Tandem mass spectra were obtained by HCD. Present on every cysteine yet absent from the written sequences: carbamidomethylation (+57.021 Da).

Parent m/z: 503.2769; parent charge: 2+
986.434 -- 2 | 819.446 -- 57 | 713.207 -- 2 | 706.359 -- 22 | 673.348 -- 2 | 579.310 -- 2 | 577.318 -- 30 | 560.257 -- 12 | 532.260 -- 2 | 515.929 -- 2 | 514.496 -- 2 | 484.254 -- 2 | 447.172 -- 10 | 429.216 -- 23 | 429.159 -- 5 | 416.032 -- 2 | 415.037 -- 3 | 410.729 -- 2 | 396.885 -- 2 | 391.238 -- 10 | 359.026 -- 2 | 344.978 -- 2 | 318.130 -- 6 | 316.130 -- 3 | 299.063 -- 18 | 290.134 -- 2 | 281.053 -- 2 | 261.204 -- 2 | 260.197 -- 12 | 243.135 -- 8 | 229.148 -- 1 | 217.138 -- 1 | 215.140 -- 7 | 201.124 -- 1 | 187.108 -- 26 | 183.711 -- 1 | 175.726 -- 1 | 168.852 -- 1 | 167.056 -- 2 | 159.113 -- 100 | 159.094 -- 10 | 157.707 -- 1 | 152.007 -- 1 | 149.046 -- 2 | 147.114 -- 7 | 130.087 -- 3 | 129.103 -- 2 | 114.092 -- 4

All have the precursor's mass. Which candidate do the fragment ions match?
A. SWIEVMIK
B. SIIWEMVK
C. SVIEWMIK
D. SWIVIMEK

Pick C, SVIEWMIK. Count the b and y ions that match: 3 for A, 2 for B, 7 for C and 1 for D.

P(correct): 99%
Ion assignments: y1 (147.114) | y2 (260.197) | y3 (391.238) | y4 (577.318) | y5 (706.359) | y6 (819.446) | b2 (187.108) | y1-H2O (129.103) | y1-NH3 (130.087) | a2 (159.113) | int(IE-CO) (215.140) | int(IE) (243.135) | int(WM-CO) (290.134) | int(EW) (316.130) | int(WM) (318.130) | int(EWM-H2O) (429.159) | int(IEW) (429.216) | int(EWM) (447.172) | int(IEWM) (560.257) | imm. W (159.094)